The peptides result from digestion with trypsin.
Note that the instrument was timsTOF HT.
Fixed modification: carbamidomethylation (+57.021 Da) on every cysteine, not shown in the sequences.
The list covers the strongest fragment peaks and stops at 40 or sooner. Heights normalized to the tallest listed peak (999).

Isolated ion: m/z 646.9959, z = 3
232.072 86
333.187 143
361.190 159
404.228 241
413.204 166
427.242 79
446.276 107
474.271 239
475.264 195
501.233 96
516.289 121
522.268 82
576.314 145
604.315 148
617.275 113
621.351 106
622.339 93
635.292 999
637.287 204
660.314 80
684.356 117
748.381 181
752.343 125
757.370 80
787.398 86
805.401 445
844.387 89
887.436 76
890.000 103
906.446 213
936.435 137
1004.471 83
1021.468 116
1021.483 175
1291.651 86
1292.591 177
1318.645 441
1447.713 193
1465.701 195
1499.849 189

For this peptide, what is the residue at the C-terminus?
Arginine (R).

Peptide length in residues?
18 residues in total.

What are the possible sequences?
VFNIFPSIDTGICAASAR (99%)

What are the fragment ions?
y3	333.187
b3	361.190
y4	404.228
internal-PSID	413.204
a4	446.276
b4	474.271
y5	475.264
b5-NH3	604.315
y6-H2O	617.275
b5	621.351
y6	635.292
y7	748.381
y8-H2O	787.398
y8	805.401
y9	906.446
y10	1021.468
y13	1318.645
b13-NH3	1447.713
y14	1465.701

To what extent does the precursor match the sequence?
The theoretical m/z is 646.9963, which gives an error of -0.5 ppm.

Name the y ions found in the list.
y3, y4, y5, y6, y7, y8, y9, y10, y13 and y14.

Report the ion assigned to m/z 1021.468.
m/z 1021.468 corresponds to y10, i.e. the last 10 residues (DTGICAASAR), charge 1+.